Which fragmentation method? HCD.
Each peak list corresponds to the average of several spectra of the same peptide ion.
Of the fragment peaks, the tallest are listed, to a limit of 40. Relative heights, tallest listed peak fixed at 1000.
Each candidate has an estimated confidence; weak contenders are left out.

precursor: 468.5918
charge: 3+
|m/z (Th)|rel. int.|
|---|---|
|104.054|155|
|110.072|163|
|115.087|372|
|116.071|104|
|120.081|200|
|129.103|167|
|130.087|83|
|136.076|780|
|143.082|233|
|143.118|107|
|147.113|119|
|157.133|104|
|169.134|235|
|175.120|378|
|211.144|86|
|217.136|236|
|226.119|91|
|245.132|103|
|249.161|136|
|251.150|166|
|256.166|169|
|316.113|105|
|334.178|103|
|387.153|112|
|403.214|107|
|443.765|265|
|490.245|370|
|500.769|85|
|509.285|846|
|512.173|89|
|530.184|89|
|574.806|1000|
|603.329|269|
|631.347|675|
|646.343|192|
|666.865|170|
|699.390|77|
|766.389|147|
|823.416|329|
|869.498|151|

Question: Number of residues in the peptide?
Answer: 13 residues long.

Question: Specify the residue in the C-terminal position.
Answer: Arginine, written R.

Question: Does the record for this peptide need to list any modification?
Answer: No, none to report.

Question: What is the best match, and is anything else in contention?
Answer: AALMMGINRGTLR - firm, 99%

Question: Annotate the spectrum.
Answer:
104.054	imm. M
115.087	a2+
143.082	b2+
175.120	y1+
217.136	LM-CO internal
245.132	LM internal
256.166	b3+
443.765	y8++
500.769	y9-NH3++
509.285	y9++
574.806	y10++
631.347	y11++
666.865	y12++
699.390	y6-NH3+
869.498	y8-NH3+

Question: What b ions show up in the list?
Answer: b2 and b3.

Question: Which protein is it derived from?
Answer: DNA-binding protein Fis (fis, P0A6R3), residues 77 to 89.